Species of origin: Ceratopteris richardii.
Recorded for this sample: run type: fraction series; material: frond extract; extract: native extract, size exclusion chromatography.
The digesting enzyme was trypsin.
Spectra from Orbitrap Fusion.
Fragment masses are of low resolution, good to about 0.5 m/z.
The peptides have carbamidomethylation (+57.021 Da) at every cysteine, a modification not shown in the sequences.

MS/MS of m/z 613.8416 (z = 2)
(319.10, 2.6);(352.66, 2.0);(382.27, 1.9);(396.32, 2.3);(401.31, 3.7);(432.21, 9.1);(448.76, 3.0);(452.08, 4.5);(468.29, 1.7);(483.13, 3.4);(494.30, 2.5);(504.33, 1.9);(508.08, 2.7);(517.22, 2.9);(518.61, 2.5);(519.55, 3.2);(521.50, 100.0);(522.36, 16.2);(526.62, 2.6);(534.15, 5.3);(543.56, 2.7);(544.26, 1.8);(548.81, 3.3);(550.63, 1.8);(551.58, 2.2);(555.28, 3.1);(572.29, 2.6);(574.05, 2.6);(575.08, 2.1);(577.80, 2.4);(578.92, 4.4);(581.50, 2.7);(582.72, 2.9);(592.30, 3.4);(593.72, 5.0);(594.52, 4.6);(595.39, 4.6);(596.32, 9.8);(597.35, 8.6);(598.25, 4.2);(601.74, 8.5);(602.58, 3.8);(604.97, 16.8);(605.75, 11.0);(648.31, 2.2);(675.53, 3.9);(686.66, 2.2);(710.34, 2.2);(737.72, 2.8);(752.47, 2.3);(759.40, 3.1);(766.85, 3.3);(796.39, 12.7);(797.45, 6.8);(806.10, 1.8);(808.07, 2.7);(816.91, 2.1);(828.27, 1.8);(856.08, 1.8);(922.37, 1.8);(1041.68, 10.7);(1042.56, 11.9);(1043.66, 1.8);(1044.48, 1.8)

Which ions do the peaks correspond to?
{"759.40": "y7", "1041.68": "y10", "521.50": "y10++", "710.34": "b7", "604.97": "precursor-H2O++"}

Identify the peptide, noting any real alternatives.
1. GQPQGELSVALK	very likely, 90%

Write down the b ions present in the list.
b7.

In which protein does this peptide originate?
C2 domain-containing protein (KP509_29G061200, A0A8T2R9Z0), residues 237 to 248.

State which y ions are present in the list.
y7 and y10.